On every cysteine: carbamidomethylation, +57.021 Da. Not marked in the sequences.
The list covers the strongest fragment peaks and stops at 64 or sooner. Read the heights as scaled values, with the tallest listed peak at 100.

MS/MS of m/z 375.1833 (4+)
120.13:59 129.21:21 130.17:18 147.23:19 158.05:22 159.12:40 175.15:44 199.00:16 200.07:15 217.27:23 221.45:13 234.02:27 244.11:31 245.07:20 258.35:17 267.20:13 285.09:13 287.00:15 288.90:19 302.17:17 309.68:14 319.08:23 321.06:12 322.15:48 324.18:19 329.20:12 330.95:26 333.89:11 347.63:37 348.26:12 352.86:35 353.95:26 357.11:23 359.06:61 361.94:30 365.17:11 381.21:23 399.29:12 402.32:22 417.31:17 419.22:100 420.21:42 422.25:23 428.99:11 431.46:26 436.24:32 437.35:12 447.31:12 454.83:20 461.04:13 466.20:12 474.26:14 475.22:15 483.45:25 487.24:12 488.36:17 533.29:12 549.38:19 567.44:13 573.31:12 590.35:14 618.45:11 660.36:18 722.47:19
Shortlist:
#1 NFHWHVSGPNFR [high]
Molecular formula: C70H92N22O16
Precursor error: -1.4 ppm
Order taken from the database: N1-H3, W4-H5, V6-S7
Explained peaks:
120.13 59 Imm-F
129.21 21 unassigned
130.17 18 unassigned
147.23 19 unassigned
158.05 22 unassigned
159.12 40 Imm-W
175.15 44 y1
199.00 16 unassigned
200.07 15 unassigned
217.27 23 unassigned
221.45 13 unassigned
234.02 27 unassigned
244.11 31 b2-H2O
245.07 20 unassigned
258.35 17 unassigned
267.20 13 unassigned
285.09 13 unassigned
287.00 15 unassigned
288.90 19 unassigned
302.17 17 unassigned
309.68 14 unassigned
319.08 23 unassigned
321.06 12 unassigned
322.15 48 y2
324.18 19 unassigned
329.20 12 unassigned
330.95 26 unassigned
333.89 11 unassigned
347.63 37 unassigned
348.26 12 unassigned
352.86 35 unassigned
353.95 26 unassigned
357.11 23 unassigned
359.06 61 unassigned
361.94 30 b5(2+)
365.17 11 unassigned
381.21 23 b3-H2O
399.29 12 b3
402.32 22 unassigned
417.31 17 unassigned
419.22 100 unassigned
420.21 42 unassigned
422.25 23 unassigned
428.99 11 unassigned
431.46 26 unassigned
436.24 32 y3
437.35 12 y3 M+1
447.31 12 unassigned
454.83 20 b7(2+)
461.04 13 unassigned
466.20 12 unassigned
474.26 14 unassigned
475.22 15 unassigned
483.45 25 b8(2+)
487.24 12 unassigned
488.36 17 unassigned
533.29 12 y4
549.38 19 unassigned
567.44 13 unassigned
573.31 12 unassigned
590.35 14 y5
618.45 11 unassigned
660.36 18 unassigned
722.47 19 b5

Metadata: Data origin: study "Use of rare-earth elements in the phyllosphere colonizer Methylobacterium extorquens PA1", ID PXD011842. The origin of the sample is Methylorubrum extorquens PA1. Experimental condition: strain: PA1; material: bacterial cells. Digested with trypsin. Mass spectrometer: Orbitrap Fusion. Fragmentation method: HCD. Expect fragment mass errors of up to 0.5 m/z.